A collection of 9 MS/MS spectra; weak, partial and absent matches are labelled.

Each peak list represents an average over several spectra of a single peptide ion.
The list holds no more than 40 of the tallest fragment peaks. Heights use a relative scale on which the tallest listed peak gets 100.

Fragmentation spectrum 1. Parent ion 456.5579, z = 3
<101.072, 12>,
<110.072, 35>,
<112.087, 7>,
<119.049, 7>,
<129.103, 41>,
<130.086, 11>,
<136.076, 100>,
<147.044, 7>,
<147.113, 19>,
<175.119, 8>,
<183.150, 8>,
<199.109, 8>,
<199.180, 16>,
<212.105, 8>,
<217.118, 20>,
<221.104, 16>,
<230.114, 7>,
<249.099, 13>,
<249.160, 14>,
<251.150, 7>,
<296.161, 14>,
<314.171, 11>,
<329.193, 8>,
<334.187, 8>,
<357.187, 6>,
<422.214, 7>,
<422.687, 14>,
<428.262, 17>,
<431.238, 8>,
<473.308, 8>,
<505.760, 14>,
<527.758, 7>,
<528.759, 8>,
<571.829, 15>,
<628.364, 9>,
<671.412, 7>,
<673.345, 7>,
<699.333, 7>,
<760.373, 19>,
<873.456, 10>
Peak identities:
147.113  y(1) +K
699.333  y(6)
129.103  y(1)-H2O
130.086  y(1)-NH3
422.687  y(7)-H2O++
249.160  a(2)
101.072  immonium Q
110.072  immonium H
136.076  immonium Y
ID: YLQTYSNN(deam)VHK (unlikely) or YLQTYSN(deam)NVHK (unlikely)
Localization is not certain.

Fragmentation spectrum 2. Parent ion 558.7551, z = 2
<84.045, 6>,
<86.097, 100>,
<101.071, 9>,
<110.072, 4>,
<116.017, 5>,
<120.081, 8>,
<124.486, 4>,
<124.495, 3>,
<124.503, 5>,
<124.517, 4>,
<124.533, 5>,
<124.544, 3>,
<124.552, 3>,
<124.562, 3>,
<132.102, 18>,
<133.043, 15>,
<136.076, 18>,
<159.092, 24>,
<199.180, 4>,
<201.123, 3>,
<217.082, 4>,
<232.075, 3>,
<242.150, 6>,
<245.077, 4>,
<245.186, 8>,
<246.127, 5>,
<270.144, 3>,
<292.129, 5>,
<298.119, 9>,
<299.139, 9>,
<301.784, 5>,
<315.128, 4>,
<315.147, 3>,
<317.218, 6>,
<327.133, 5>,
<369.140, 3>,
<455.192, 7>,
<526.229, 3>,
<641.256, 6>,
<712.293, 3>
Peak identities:
132.102  y(1) +L
245.186  y(2) +L
327.133  b(2) +YY
455.192  b(3) +Q
526.229  b(4) +A
641.256  b(5) +D
712.293  b(6) +A
299.139  a(2)
232.075  int(AC(cam))
292.129  int(YQ)
315.128  int(QAD)
84.045  immonium Q-NH3
86.097  immonium L/I
101.071  immonium Q
133.043  immonium C(cam)
136.076  immonium Y
ID: YYQADAC(cam)LL (confident)
Modifications: carbamidomethylation on C7
Chemical formula: C50H73N11O16S
Taxon: Escherichia coli

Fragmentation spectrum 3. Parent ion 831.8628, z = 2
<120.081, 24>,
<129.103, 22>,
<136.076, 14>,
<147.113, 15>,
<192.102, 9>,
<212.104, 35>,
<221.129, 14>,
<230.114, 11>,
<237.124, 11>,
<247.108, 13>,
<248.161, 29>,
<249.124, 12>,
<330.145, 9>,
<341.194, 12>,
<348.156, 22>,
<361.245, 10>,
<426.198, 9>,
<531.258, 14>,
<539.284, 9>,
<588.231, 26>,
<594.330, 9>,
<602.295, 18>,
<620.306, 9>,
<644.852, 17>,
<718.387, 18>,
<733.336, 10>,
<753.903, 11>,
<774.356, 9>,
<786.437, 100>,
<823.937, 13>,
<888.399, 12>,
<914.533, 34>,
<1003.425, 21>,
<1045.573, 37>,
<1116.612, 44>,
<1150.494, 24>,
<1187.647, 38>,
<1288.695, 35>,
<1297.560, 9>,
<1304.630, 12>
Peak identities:
147.113  y(1) +K
341.194  y(3) +HG
774.356  y(7)
888.399  y(8) +N
1003.425  y(9) +D
1150.494  y(10) +F
1297.560  y(11) +F
129.103  y(1)-H2O
247.108  b(2)-H2O
348.156  b(3)-H2O
237.124  a(2)
120.081  immonium F
136.076  immonium Y
ID: YTTFFDNGFNDHGK (confident)
Modifications: none
Chemical formula: C76H99N19O24
Taxon: Escherichia coli

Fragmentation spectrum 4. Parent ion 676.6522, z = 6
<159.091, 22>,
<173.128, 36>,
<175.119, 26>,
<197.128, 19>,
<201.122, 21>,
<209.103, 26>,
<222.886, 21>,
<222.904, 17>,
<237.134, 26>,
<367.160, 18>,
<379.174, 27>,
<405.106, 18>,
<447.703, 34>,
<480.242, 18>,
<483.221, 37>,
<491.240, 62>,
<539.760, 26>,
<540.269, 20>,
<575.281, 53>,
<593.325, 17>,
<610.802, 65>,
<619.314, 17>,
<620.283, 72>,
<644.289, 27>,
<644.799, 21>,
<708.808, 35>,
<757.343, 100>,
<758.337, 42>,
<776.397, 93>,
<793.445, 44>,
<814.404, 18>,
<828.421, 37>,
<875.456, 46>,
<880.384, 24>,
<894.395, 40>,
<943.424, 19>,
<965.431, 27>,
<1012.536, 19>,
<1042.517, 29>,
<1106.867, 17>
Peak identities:
175.119  y(1) +R
491.240  y(5)
620.283  y(6) +E
757.343  y(7) +H
379.174  y(7)++
894.395  y(8) +H
447.703  y(8)++
965.431  y(9) +A
483.221  y(9)++
539.760  y(10)++ +L
575.281  y(11)++ +A
610.802  y(12)++ +A
776.397  b(6)
875.456  b(7) +V
1012.536  b(8) +H
644.289  b(10)++ +C(cam)D
708.808  b(11)++ +E
880.384  b(14)++ +IDD
209.103  b(3)-H2O++
173.128  int(TV-CO)
201.122  int(TV)
237.134  int(VH)
405.106  int(C(cam)DE)
540.269  y(10)++ iso1
644.799  b(10)++ iso1
758.337  y(7) iso1
ID: YDRLIDVHC(cam)DEIDDEQSRFVETVAALAHHEGMGAR (probable)
Modifications: carbamidomethylation on C9
Chemical formula: C171H264N52O59S2
Taxon: Escherichia coli

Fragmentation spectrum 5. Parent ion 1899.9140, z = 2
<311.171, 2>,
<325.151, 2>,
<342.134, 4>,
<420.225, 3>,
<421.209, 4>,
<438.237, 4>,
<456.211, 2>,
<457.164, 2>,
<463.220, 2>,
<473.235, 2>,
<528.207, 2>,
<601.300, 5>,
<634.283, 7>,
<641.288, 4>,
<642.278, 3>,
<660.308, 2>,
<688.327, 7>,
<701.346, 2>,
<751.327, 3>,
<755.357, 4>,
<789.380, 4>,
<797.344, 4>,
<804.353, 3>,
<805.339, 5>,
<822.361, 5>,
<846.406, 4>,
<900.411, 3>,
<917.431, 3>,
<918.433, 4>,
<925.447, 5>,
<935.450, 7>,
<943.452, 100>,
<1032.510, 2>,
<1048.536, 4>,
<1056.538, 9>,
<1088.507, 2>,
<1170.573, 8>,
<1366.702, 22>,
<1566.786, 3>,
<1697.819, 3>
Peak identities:
438.237  y(3) +QYK
601.300  y(4) +Y
688.327  y(5) +S
789.380  y(6) +T
846.406  y(7) +G
943.452  y(8) +P
1056.538  y(9) +I
1170.573  y(10) +N
1366.702  y(12) +PV
1566.786  y(14) +AE
1697.819  y(15) +M
463.220  b(4)
751.327  b(7) +SNS
822.361  b(8) +A
935.450  b(9) +L
1048.536  b(10) +L
420.225  y(3)-H2O
421.209  y(3)-NH3
925.447  y(8)-H2O
804.353  b(8)-H2O
805.339  b(8)-NH3
917.431  b(9)-H2O
918.433  b(9)-NH3
311.171  int(PVN)
342.134  int(PED)
528.207  int(PEDW)
634.283  int(PGTSYQ)
641.288  int(PEDWL)
ID: YIADSNSALLGLQPEDWLDMAEPVNIPGTSYQYK (probable)
Modifications: none
Chemical formula: C171H256N40O56S
Taxon: Escherichia coli

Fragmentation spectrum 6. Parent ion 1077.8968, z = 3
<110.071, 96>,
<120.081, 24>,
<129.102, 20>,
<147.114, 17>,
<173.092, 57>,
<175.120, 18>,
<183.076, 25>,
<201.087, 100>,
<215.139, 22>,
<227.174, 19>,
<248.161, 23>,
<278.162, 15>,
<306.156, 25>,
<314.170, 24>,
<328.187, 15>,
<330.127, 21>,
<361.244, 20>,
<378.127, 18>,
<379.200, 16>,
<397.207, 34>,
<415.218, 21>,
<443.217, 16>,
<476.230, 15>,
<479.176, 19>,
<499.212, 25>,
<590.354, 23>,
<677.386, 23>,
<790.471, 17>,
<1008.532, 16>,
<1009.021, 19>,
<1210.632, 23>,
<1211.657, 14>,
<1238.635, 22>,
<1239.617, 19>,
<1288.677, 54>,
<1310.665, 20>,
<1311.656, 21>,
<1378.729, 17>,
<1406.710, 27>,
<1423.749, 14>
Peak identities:
147.114  y(1) +K
248.161  y(2) +T
361.244  y(3) +L
590.354  y(5) +TQ
677.386  y(6) +S
790.471  y(7) +L
1288.677  y(12)
201.087  b(2) +EA
314.170  b(3) +L
415.218  b(4) +T
1238.635  b(11)
1406.710  b(13) +PA
129.102  y(1)-H2O
183.076  b(2)-H2O
397.207  b(4)-H2O
173.092  a(2)
1210.632  a(11)
1378.729  a(13)
215.139  int(LT)
227.174  int(LL)
306.156  int(PAH)
499.212  int(PNTAD)
110.071  immonium H
120.081  immonium F
ID: EALTFDDVLLVPAHSTVLPNTADLSTQLTK, carrying a sodium ion in place of a proton (+21.982 Da) at an undetermined site (probable)
Taxon: Escherichia coli

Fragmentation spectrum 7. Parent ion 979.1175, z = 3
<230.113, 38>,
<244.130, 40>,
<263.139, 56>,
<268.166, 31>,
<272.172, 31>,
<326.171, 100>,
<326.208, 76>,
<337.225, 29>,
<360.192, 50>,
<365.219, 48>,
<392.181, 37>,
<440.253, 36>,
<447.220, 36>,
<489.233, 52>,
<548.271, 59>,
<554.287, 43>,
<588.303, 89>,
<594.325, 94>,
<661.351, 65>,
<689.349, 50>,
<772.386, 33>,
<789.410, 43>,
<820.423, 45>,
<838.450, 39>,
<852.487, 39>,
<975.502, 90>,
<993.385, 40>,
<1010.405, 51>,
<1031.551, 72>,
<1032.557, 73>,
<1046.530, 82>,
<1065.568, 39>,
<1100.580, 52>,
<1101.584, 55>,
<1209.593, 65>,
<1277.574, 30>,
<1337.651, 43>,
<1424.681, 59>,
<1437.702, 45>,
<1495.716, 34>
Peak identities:
447.220  y(4)
548.271  y(5) +T
661.351  y(6) +L
789.410  y(7) +Q
975.502  y(8) +W
1046.530  y(9) +A
1209.593  y(10) +Y
1337.651  y(12) +GA
1424.681  y(13) +S
1495.716  y(14) +A
1010.405  b(9)
1277.574  b(12) +PLG
772.386  y(7)-NH3
993.385  b(9)-NH3
268.166  int(PLG)
440.253  int(TQPL)
ID: YTDNASETQPLGYASGAYAWQLTDNAK (probable)
Modifications: none
Chemical formula: C129H187N33O46
Taxon: Escherichia coli

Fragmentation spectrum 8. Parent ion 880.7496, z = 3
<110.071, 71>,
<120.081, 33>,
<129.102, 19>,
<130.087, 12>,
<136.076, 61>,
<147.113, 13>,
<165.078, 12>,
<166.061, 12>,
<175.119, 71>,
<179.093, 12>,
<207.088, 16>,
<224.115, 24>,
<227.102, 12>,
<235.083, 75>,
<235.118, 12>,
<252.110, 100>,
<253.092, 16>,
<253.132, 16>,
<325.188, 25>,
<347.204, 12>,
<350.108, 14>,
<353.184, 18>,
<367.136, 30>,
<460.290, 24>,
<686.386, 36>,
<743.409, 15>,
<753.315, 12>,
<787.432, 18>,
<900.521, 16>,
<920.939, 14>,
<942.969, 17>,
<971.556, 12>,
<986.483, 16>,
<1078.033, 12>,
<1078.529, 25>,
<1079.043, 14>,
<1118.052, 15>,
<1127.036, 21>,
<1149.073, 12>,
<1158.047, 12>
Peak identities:
175.119  y(1) +R
347.204  y(3) +AT
460.290  y(4) +I
686.386  y(6) +PE
787.432  y(7) +T
900.521  y(8) +I
971.556  y(9) +A
253.092  b(2) +DH
1078.033  y(21)-NH3++
350.108  b(3)-H2O
227.102  int(PE)
110.071  immonium H
120.081  immonium F
136.076  immonium Y
1078.529  y(21)-NH3++ iso1
1079.043  y(21)-NH3++ iso2
ID: DHDTGVSPVFAGGVEYAITPEIATR + a potassium ion in place of a proton (+37.956 Da) (site open) (probable)

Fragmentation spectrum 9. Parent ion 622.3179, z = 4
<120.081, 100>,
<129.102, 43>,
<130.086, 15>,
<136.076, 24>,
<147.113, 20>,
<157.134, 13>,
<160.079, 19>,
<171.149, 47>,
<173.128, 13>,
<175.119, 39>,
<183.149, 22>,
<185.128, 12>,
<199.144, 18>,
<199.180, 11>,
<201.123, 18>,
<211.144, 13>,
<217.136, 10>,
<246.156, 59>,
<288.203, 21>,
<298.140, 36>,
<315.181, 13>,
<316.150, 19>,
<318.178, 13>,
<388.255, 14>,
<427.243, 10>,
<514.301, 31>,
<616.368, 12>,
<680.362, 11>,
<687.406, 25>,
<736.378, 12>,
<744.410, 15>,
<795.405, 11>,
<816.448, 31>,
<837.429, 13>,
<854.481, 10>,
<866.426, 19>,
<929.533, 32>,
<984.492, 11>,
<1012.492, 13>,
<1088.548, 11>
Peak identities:
175.119  y(1) +R
246.156  y(2) +A
795.405  y(7)
1088.548  y(10) +GHV
199.144  b(2) +VV
837.429  b(16)-H2O++
171.149  a(2)
120.081  immonium F
136.076  immonium Y
ID: VVMTN(deam)GVFDILHAGHVSYLAN(deam)AR (possible)

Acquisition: Species sampled: Escherichia coli. Acquired with HCD fragmentation.